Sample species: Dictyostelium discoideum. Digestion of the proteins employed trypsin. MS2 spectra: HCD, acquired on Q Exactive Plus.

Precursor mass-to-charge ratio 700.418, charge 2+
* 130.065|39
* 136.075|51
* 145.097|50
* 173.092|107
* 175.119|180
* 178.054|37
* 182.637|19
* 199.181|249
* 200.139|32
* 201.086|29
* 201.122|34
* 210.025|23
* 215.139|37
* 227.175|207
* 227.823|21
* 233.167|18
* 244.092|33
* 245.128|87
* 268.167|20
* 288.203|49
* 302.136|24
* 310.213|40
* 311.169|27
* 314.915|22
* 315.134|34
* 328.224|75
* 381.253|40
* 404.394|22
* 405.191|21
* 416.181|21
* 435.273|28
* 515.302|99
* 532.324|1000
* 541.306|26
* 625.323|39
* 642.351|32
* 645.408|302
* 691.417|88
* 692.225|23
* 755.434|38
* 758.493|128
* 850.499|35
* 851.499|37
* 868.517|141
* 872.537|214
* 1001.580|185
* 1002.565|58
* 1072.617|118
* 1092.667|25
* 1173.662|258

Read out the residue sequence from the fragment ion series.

A neutral mass of 1398.821 Da follows from the precursor at m/z 700.418 with charge 2+.

y ladder, read from the C-terminal end, beginning with water plus a proton (19.018):
y1 175.119: +156.101 = R
y2 288.203: +113.084 = L/I
y3 435.273: +147.070 = F
y4 532.324: +97.051 = P
y5 645.408: +113.084 = L/I
y6 758.493: +113.085 = L/I
y7 872.537: +114.044 = N
y8 1001.580: +129.043 = E
y9 1072.617: +71.037 = A
y10 1173.662: +101.045 = T
What is left from the last y ion to MH+: 226.17 = a gap consistent with L/I + L/I

b series, read from the N-terminus, starting from a proton (1.007):
b2 227.175: +226.168 = a gap consistent with L/I + L/I
b3 328.224: +101.049 = T
b(n) 642.351: +314.127 = tentatively Q + W, order unknown
b(n) 755.434: +113.083 = L/I
b(n) 868.517: +113.083 = L/I

What the steps support is [226.168]TAENLLPFLR; they leave the rest open. L stands for leucine or isoleucine, which have the same mass.

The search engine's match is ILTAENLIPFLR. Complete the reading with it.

The gap of 226.168 is IL, calculated 226.168.
Peptide mass: 1398.823 Da (calculated).

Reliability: 99%
Peak annotations: y4 = 532.324, y5 = 645.408, y10 = 1173.662, a2 = 199.181, y7 = 872.537, b2 = 227.175, y8 = 1001.580, y1 = 175.119, b8 = 868.517, y6 = 758.493, y9 = 1072.617, internal TA = 173.092, y4-NH3 = 515.302, parent-H2O++ = 691.417, internal PF = 245.128, b3 = 328.224, internal TA-CO = 145.097, y2 = 288.203, b4-H2O = 381.253, b3-H2O = 310.213, b6-NH3 = 625.323, b7 = 755.434, internal LT = 215.139, b8-H2O isotope = 851.499, b8-H2O = 850.499, internal EN = 244.092, b6 = 642.351, internal AE = 201.086, y3 = 435.273, internal TAE = 302.136, internal TAEN = 416.181